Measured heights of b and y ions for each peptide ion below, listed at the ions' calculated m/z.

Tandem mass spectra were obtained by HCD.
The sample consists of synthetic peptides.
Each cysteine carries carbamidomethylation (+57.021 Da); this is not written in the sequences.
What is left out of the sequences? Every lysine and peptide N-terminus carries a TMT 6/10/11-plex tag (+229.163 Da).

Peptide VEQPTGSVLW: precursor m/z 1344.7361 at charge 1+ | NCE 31
m=318.181 i=2.0 "y(2)"
m=329.239 i=20.0 "b(1)"
m=458.281 i=52.0 "b(2)"
m=586.340 i=100.0 "b(3)"
m=683.393 i=9.0 "b(4)"
m=759.404 i=18.0 "y(7)"
m=784.440 i=22.0 "b(5)"
m=841.462 i=19.0 "b(6)"
m=887.462 i=2.0 "y(8)"
m=928.494 i=70.0 "b(7)"
m=1027.562 i=66.0 "b(8)"
m=1140.646 i=59.0 "b(9)"

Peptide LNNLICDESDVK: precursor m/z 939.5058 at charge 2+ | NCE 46
m=343.254 i=58.0 "b(1)"
m=376.276 i=45.0 "y(1)"
m=457.297 i=63.0 "b(2)"
m=475.344 i=46.0 "y(2)"
m=571.340 i=100.0 "b(3)"
m=590.371 i=5.0 "y(3)"
m=677.403 i=8.0 "y(4)"
m=684.424 i=32.0 "b(4)"
m=797.508 i=7.0 "b(5)"
m=806.446 i=6.0 "y(5)"
m=921.473 i=2.0 "y(6)"
m=957.539 i=1.0 "b(6)"
m=1072.566 i=5.0 "b(7)"
m=1081.503 i=3.0 "y(7)"
m=1194.587 i=1.0 "y(8)"
m=1403.667 i=1.0 "b(10)"

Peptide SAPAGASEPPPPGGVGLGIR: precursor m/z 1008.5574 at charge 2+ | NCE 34
m=175.119 i=13.0 "y(1)"
m=288.203 i=1.0 "y(2)"
m=317.202 i=37.0 "b(1)"
m=345.224 i=3.0 "y(3)"
m=388.239 i=86.0 "b(2)"
m=458.309 i=1.0 "y(4)"
m=461.777 i=4.0 "y(10)^2"
m=485.292 i=4.0 "b(3)"
m=510.303 i=4.0 "y(11)^2"
m=515.330 i=6.0 "y(5)"
m=556.329 i=14.0 "b(4)"
m=558.830 i=14.0 "y(12)^2"
m=613.351 i=13.0 "b(5)"
m=671.420 i=2.0 "y(7)"
m=684.388 i=21.0 "b(6)"
m=728.441 i=2.0 "y(8)"
m=771.420 i=19.0 "b(7)"
m=814.941 i=4.0 "y(18)^2"
m=825.494 i=8.0 "y(9)"
m=850.460 i=3.0 "y(19)^2"
m=900.462 i=80.0 "b(8)"
m=922.547 i=14.0 "y(10)"
m=997.515 i=16.0 "b(9)"
m=1019.600 i=21.0 "y(11)"
m=1094.568 i=2.0 "b(10)"
m=1116.652 i=100.0 "y(12)"
m=1245.695 i=4.0 "y(13)"
m=1332.727 i=7.0 "y(14)"
m=1403.764 i=3.0 "y(15)"
m=1460.786 i=5.0 "y(16)"
m=1531.823 i=2.0 "y(17)"
m=1628.875 i=14.0 "y(18)"
m=1699.913 i=2.0 "y(19)"

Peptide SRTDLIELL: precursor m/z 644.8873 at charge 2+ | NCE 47
m=132.102 i=4.0 "y(1)"
m=245.186 i=3.0 "y(2)"
m=317.202 i=2.0 "b(1)"
m=345.193 i=100.0 "b(4)^2"
m=401.735 i=12.0 "b(5)^2"
m=458.277 i=6.0 "b(6)^2"
m=473.303 i=1.0 "b(2)"
m=522.798 i=6.0 "b(7)^2"
m=574.351 i=1.0 "b(3)"
m=689.378 i=20.0 "b(4)"
m=802.462 i=6.0 "b(5)"
m=915.546 i=2.0 "b(6)"
m=1044.589 i=2.0 "b(7)"

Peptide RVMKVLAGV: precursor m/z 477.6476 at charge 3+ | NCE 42
m=118.086 i=74.1 "y(1)"
m=193.639 i=27.6 "b(1)^2"
m=246.145 i=6.9 "y(3)"
m=308.694 i=6.9 "b(3)^2"
m=386.271 i=36.2 "b(1)"
m=458.297 i=24.1 "y(5)"
m=487.323 i=70.7 "b(4)^2"
m=536.857 i=100.0 "b(5)^2"
m=593.399 i=74.1 "b(6)^2"
m=616.380 i=29.3 "b(3)"
m=628.917 i=29.3 "b(7)^2"
m=657.428 i=15.5 "b(8)^2"

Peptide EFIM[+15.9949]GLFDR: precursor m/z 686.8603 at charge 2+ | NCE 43
m=175.119 i=100.0 "y(1)"
m=290.146 i=6.0 "y(2)"
m=359.213 i=59.0 "b(1)"
m=437.214 i=4.0 "y(3)"
m=506.281 i=46.0 "b(2)"
m=550.298 i=3.0 "y(4)"
m=607.320 i=13.0 "y(5)"
m=619.365 i=24.0 "b(3)"
m=766.401 i=2.0 "b(4)"
m=823.422 i=4.0 "b(5)"